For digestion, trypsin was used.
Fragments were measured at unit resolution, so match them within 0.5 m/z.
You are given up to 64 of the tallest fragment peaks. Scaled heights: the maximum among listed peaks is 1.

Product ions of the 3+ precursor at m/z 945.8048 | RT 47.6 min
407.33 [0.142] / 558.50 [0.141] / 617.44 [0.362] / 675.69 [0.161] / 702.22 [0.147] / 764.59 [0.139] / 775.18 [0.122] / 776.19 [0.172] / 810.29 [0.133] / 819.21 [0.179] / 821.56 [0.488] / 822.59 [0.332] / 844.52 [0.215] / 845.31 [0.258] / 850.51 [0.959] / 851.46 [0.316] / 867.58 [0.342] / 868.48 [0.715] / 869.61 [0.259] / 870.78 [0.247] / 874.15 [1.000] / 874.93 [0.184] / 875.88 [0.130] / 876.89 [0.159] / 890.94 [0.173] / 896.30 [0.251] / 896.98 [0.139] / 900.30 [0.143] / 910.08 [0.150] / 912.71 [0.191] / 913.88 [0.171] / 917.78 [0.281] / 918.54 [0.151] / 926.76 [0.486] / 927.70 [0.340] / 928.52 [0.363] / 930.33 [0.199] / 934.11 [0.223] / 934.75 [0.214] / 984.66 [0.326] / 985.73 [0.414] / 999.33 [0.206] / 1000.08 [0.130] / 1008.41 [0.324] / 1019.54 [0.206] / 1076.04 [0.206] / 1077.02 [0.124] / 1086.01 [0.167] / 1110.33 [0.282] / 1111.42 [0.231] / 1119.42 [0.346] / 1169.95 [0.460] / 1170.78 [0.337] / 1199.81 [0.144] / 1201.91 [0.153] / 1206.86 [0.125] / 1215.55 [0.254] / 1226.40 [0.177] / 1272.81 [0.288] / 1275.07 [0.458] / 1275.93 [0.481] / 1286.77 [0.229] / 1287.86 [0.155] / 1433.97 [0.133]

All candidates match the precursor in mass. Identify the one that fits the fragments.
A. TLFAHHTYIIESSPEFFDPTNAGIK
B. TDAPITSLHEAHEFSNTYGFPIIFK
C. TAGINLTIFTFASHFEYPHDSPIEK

Candidate B, TDAPITSLHEAHEFSNTYGFPIIFK. Match counts for b and y ions: 2 for A, 23 for B and 2 for C.

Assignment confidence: 0.99
Ions assigned: {"407.33": "y3+", "617.44": "y5+", "702.22": "b13++", "764.59": "y6+", "819.21": "b15++", "821.56": "y7+", "822.59": "y7+ 13C", "850.51": "y14++", "874.15": "y23+++", "926.76": "b17++", "984.66": "y8+", "1008.41": "b18++", "1076.04": "y18++", "1110.33": "b20++ or y19-H2O++", "1119.42": "y19++", "1169.95": "y20++", "1199.81": "y10+", "1215.55": "b22++", "1226.40": "y21++", "1275.07": "y22++", "1286.77": "y11+", "1287.86": "y11+ 13C", "1433.97": "y12+"}